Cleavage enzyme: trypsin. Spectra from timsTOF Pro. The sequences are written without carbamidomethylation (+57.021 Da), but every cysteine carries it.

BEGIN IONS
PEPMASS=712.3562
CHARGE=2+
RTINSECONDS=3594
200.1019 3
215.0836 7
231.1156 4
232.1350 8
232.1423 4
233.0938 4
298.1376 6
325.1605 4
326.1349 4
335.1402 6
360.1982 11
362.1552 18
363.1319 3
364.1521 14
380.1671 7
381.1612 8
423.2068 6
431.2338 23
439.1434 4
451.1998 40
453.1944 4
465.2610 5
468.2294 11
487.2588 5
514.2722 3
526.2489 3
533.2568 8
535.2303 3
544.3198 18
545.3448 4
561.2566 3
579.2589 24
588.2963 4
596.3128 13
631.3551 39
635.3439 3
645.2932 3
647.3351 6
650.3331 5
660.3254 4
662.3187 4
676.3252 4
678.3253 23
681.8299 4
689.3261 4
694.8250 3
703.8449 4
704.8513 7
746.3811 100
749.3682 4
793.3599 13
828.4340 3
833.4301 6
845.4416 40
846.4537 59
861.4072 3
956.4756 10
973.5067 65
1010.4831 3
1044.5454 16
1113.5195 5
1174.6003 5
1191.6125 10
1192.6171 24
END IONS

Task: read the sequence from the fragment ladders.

Neutral precursor mass: 1422.698 Da, from m/z 712.3562 at charge 2+.

Reading the y ions from the C-terminus, with water plus a proton (19.018) as the start:
y2 232.1423: +213.1245 = tentatively G + R, or N + V, order unknown
y3 360.1982: +128.0559 = Q
y4 431.2338: +71.0356 = A
y5 544.3198: +113.0860 = L/I
y6 631.3551: +87.0353 = S
y7 746.3811: +115.0260 = D
y8 845.4416: +99.0605 = V
y9 973.5067: +128.0651 = Q
y10 1044.5454: +71.0387 = A
y11 1191.6125: +147.0671 = F
Gap from the last y ion to MH+: 232.09 = tentatively M + T, order unknown

From the N-terminus, the b series, with one proton (1.007) as its origin:
b2 233.0938: +232.0865 = tentatively M + T, order unknown
b3 380.1671: +147.0733 = F
b4 451.1998: +71.0327 = A
b5 579.2589: +128.0591 = Q
b6 678.3253: +99.0664 = V
b7 793.3599: +115.0346 = D

These singly charged ions give only part of the sequence: (232.0865 Da)FAQVDSLAQ(213.1245 Da). L stands for leucine or isoleucine, which have the same mass.

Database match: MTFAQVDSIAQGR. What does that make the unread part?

232.0865 Da is MT, whose residues add up to 232.088.
213.1245 Da is GR, whose residues add up to 213.123.
The whole peptide comes to 1422.693 Da, against 1422.698 measured.

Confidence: 99%
Peak identities:
- y(7), 746.3811
- y(9), 973.5067
- b(4), 451.1998
- y(8), 845.4416
- y(6), 631.3551
- b(5), 579.2589
- b(6), 678.3253
- y(4), 431.2338
- y(5), 544.3198
- b(3)-H2O, 362.1552
- y(10), 1044.5454
- b(7), 793.3599
- y(11)++, 596.3128
- y(3), 360.1982
- y(11), 1191.6125
- y(9)-NH3, 956.4756
- b(3), 380.1671
- b(2)-H2O, 215.0836
- a(4), 423.2068
- a(6), 650.3331
- y(11)-NH3, 1174.6003
- y(9)++, 487.2588
- p-NH3++, 703.8449
- b(2), 233.0938
- y(2), 232.1423
- b(6)-H2O, 660.3254
- y(8)-NH3, 828.4340
- int. AQ, 200.1019
- y(10)-NH3++, 514.2722
- b(5)-H2O, 561.2566